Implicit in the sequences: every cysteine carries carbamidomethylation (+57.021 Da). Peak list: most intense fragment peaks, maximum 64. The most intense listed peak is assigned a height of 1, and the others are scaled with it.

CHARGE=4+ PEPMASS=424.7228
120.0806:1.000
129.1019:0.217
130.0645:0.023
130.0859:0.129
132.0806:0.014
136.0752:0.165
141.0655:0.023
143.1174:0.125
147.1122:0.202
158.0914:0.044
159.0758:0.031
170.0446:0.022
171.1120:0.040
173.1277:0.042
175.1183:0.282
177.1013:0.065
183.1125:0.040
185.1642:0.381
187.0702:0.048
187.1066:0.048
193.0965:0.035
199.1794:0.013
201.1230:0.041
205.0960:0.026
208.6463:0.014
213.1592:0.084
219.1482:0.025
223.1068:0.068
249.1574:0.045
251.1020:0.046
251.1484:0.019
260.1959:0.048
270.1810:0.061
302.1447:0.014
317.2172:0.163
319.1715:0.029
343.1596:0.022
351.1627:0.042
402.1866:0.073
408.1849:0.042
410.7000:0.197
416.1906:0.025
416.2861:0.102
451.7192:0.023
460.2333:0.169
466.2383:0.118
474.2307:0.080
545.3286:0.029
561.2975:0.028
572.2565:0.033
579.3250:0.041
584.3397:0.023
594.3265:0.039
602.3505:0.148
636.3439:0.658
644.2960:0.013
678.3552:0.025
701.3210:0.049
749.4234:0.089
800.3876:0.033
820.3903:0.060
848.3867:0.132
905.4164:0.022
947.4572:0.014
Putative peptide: KERDDGFVFGEVGLK (0.99)
Modifications: none | Intensity explained: 44% | Bonds covered: 10 of 14 | Protein: Uncharacterized protein (PHATRDRAFT_49618, B7GB85) | Protein positions: 456-470 | Taxon: Phaeodactylum tricornutum | Order taken from the database: K1-D5
Peak assignments:
120.0806,Imm-F
129.1019,y1-H2O+
130.0859,y1-NH3+
147.1122,y1+
208.6463,y4++
260.1959,y2+
270.1810,int(VGL)
317.2172,y3+
343.1596,int(GEVG)
351.1627,b6++
416.2861,y4+
474.2307,b8++
545.3286,y5+
584.3397,y6-H2O+
602.3505,y6+
644.2960,b5+
701.3210,b6+
749.4234,y7+
820.3903,a7+
848.3867,b7+
947.4572,b8+

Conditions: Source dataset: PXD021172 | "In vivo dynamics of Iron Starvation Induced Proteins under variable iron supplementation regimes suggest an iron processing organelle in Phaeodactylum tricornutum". Sample origin: Phaeodactylum tricornutum. Experimental condition: material: cells. Protein cleavage by trypsin. MS used: Q Exactive Plus.